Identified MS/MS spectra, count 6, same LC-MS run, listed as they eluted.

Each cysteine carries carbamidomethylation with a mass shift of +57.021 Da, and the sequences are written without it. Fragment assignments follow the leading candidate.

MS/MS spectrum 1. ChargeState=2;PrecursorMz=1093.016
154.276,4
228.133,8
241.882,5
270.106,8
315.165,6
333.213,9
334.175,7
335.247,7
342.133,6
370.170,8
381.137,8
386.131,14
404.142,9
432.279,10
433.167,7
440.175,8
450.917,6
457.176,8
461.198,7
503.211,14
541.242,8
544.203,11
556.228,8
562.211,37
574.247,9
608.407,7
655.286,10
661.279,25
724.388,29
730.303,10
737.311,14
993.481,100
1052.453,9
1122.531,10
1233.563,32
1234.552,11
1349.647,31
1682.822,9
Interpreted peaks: y3 (333.213); y4 (432.279); y6 (724.388); y9 (993.481); y10 (1122.531); y12 (1349.647); y15 (1682.822); y11-NH3 (1233.563); int VQ (228.133); int PGD (270.106); int VAY (334.175); int PGDY (433.167); int PGDYE (562.211); int PGDYEV (661.279)
Best hit: [+42.0106]-GSCGVAYVVQEPGDYEVSVK - strong
Modified residues: acetylation on the N-terminus; Measured neutral mass: 2184.017 Da

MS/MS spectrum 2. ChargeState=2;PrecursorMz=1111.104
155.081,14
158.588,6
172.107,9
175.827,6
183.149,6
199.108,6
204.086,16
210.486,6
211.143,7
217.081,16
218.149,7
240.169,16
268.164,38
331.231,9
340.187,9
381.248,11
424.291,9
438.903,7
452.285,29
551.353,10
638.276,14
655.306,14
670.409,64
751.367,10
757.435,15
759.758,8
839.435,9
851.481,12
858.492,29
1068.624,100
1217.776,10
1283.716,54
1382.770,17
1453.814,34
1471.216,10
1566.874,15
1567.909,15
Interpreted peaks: y2 (218.149); y3 (331.231); y6 (670.409); y7 (757.435); y8 (858.492); y10 (1068.624); y12 (1283.716); y13 (1382.770); y14 (1453.814); b2 (217.081); b7 (655.306); b9 (839.435); b7-NH3 (638.276); b8-NH3 (751.367); int PG (155.081); int PI-CO (183.149); int PI (211.143); int PGI (268.164); int PEI (340.187); int PGIL (381.248); int PGILA (452.285); int PGILAV (551.353)
Best hit: SEGNPGILAVSQPITSPEILAK - very strong
Modified residues: none; Measured neutral mass: 2220.193 Da

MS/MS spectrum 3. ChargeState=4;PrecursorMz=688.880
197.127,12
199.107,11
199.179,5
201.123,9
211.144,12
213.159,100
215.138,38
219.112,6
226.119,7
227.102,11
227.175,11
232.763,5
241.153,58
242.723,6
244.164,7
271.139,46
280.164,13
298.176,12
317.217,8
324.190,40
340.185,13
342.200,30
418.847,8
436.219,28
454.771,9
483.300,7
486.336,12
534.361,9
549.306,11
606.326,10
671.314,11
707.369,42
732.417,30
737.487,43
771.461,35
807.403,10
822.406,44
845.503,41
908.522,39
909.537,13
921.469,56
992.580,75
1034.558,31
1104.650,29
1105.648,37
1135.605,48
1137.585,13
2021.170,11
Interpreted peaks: y4 (436.219); y5 (549.306); y6 (606.326); y7 (707.369); y8 (822.406); y9 (921.469); y10 (1034.558); y11 (1135.605); int IDI (342.200)
Best hit: LKIDIIPNTQEHTLTLVDTGIGMTK isolated at M+1 - strong
Modified residues: none; Measured neutral mass: 2751.491 Da (M+1 peak)

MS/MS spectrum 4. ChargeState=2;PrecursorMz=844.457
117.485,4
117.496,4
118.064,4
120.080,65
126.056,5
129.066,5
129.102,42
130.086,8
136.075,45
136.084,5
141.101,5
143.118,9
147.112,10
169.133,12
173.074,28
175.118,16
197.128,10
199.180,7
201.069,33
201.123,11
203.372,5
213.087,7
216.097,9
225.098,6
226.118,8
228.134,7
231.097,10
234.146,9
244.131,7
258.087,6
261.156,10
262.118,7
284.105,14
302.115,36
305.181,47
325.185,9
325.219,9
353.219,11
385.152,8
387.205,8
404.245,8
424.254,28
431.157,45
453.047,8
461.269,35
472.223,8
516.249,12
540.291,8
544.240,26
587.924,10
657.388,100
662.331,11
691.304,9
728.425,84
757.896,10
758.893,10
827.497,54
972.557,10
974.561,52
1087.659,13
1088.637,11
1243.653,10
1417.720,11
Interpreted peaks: y1 (147.112); y2 (234.146); y3 (305.181); y4 (404.245); y5 (461.269); y7 (657.388); y8 (728.425); y9 (827.497); y10 (974.561); y11 (1087.659); b4 (472.223); y1-H2O (129.102); y1-NH3 (130.086); int PV-CO (169.133); int PV (197.128); int TE-H2O (213.087); int GVA (228.134); int TE (231.097); int PC (258.087); int LF (261.156); int APVG (325.185); int PVGV (353.219); int PVGVA (424.254); imm(F) (120.080)
Best hit: LPCTELFVAPVGVASK - very strong
Modified residues: only the fixed ones; Measured neutral mass: 1686.899 Da

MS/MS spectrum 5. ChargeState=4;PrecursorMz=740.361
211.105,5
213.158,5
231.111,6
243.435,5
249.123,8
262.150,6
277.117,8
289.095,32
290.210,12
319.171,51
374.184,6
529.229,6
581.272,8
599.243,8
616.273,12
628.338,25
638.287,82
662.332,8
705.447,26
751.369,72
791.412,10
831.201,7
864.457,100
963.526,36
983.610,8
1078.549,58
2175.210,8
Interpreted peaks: y2 (262.150); y3 (319.171); y5 (581.272); y6 (638.287); y7 (751.369); y8 (864.457); y9 (963.526); y10 (1078.549); int VI (213.158)
Best hit: [+42.0106]-HETLCPGVTDAAKACNLDVILGFDGSR - strong
Modified residues: acetylation on the N-terminus; Measured neutral mass: 2957.415 Da

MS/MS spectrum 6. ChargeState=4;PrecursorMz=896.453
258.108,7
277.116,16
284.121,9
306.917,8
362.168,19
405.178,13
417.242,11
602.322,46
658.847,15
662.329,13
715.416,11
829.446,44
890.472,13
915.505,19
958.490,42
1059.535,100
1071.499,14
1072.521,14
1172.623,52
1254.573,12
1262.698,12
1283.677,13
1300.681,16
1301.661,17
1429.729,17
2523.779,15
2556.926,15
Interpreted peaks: y3 (417.242); y5 (602.322); y7 (829.446); y8 (958.490); y9 (1059.535); y10 (1172.623); y11 (1300.681); y12 (1429.729); int EQ (258.108); int FE (277.116); int VDF (362.168); int FEQ (405.178)
Best hit: SSDLYSEIPALTRCAKVDFEQLTENLGQLER - strong
Modified residues: only the fixed ones; Measured neutral mass: 3581.783 Da

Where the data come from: The sample originates from Homo sapiens. Sample conditions: material: colon mucosa biopsy; clinical group: rheumatoid arthritis, gastrointestinal healthy; method: label-free LC-MS/MS, Q Exactive Plus, positive DDA. Fragment ions were generated by HCD.